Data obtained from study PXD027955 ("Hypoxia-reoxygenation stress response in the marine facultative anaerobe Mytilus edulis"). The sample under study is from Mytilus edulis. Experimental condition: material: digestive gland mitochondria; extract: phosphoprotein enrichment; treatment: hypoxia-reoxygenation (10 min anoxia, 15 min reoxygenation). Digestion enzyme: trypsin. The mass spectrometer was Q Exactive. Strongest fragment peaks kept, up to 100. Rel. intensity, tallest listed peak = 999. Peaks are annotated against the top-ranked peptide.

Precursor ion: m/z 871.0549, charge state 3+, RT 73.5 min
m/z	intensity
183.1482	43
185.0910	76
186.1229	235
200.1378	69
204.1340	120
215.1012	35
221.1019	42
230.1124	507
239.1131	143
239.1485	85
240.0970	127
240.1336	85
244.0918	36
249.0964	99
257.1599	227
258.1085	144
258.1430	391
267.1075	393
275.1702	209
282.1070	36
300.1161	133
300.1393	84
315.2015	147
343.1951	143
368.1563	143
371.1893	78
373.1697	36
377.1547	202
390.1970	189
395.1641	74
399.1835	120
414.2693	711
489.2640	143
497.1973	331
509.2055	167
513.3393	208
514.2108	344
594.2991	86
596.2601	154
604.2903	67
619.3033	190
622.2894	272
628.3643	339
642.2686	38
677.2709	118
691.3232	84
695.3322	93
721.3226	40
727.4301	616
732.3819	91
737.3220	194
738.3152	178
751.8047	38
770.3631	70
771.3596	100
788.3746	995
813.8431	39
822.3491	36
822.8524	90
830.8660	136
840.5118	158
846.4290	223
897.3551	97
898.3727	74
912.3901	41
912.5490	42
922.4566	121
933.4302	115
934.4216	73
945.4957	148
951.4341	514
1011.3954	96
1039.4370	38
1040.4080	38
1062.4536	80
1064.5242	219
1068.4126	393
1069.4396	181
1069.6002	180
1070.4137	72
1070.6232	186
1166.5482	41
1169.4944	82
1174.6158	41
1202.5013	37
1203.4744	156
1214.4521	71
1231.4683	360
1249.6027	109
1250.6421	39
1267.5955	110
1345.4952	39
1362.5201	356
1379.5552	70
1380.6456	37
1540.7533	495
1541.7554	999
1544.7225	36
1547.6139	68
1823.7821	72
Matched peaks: {"y2": 275.17, "y3": 390.20, "y4": 489.26, "y5": 604.29, "y6": 691.32, "y7": 788.37, "y8": 951.43, "y9": 1064.52, "b2": 267.11, "b3": 395.16, "b4": 509.21, "b5": 622.29, "b6": 737.32, "b7": 897.36, "b9": 1011.40, "b10": 1068.41, "b11": 1231.47, "b12": 1362.52, "b13": 1547.61, "b14++": 830.87, "b15": 1823.78, "b15++": 912.39, "y2-H2O": 257.16, "y2-NH3": 258.14, "y3-NH3": 373.17, "y7-H2O": 770.36, "y7-NH3": 771.36, "y8-H2O": 933.43, "y8-NH3": 934.42, "b2-H2O": 249.10, "b3-H2O": 377.15, "b9-H2O++": 497.20, "b11-NH3": 1214.45, "b12-NH3": 1345.50, "b14-NH3++": 822.35, "a2": 239.11, "a5": 594.30, "a11": 1203.47, "int. PS": 185.09, "int. DV": 215.10, "int. EQ-CO": 230.11, "int. EQ-H2O": 240.10, "int. DQ": 244.09, "int. EQ": 258.11, "int. PSD-H2O": 282.11, "int. PSD": 300.12, "int. PSDV": 399.18, "int. PSDVD": 514.21, "int. PSDVDQ": 642.27}
Best hit: HEQNIDC[Carbamidomethyl]GGGYMK[Carbamidomethyl]LYPSDVDQK
Confidence in the match: 0.85
Modifications: carbamidomethylation on C7 and carbamidomethylation on K13; Share of listed intensity explained: 53%; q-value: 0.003; Residues the ladder does not order: H1-E2, Q21-K22